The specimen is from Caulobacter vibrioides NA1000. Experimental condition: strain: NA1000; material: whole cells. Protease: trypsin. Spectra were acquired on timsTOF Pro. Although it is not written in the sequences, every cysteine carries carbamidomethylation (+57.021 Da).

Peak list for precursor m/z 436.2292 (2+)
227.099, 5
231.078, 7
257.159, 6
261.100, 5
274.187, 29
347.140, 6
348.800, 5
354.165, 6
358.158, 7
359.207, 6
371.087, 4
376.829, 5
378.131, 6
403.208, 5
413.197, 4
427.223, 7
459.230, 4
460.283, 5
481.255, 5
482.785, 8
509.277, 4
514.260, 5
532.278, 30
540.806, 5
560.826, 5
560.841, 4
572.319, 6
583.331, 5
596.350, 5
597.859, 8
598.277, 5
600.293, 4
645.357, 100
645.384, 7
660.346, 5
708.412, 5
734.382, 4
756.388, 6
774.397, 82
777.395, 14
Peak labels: 274.187 = y_2; 532.278 = y_4; 645.357 = y_5; 774.397 = y_6; 227.099 = b_2; 598.277 = b_5; 257.159 = y_2-17; 514.260 = y_4-18; 756.388 = y_6-18; 427.223 = precursor-18(2+)
Suggested sequence: PELEEVR - 95%
Modifications: none
Elemental formula: C37H62N10O14
Theoretical neutral mass: 870.4447 Da
Error: -1.0 ppm
Matched intensity: 62%
Cleavages seen: 4 of 6
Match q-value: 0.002
Species: Caulobacter vibrioides
Neutral mass: 870.444 Da
Order not shown by the fragments: V6-R7